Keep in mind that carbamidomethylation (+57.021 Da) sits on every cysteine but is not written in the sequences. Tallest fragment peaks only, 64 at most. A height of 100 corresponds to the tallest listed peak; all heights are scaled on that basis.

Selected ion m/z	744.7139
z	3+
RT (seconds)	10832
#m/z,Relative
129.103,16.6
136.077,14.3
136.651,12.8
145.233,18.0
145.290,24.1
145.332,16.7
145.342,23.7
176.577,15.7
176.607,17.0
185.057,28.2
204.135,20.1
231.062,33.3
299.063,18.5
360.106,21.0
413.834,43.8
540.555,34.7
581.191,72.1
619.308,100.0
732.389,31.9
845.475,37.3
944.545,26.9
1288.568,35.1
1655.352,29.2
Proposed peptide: DDEYDYLFKVVLIGDSGVGK
Reliability: highly likely, 90%
Theoretical neutral mass: 2231.0998 Da; Cleavages seen: 7 of 19; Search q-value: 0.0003; Observed mass: 2231.120 Da
Ion assignments: 129.10 (y1-18) | 136.08 (imm Y) | 204.14 (y2) | 231.06 (b2) | 360.11 (b3) | 619.31 (y7) | 732.39 (y8) | 845.48 (y9) | 944.55 (y10) | 1288.57 (b10)

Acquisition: Organism: Homo sapiens. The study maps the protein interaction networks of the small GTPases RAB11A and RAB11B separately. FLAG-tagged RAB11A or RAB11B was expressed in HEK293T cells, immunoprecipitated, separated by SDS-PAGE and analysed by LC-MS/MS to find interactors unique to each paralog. Sample details: strain: HEK293T; material: cell lysate immunoprecipitate; genotype: transient overexpression of 3xFLAG-RAB11A; treatment: pull-down bait: FLAG-RAB11A; extract: anti-FLAG M2 immunoprecipitate, SDS-PAGE in-gel trypsin digest. Digestion enzyme: trypsin. The fragmentation method was HCD, and the measurements were made on Q Exactive HF.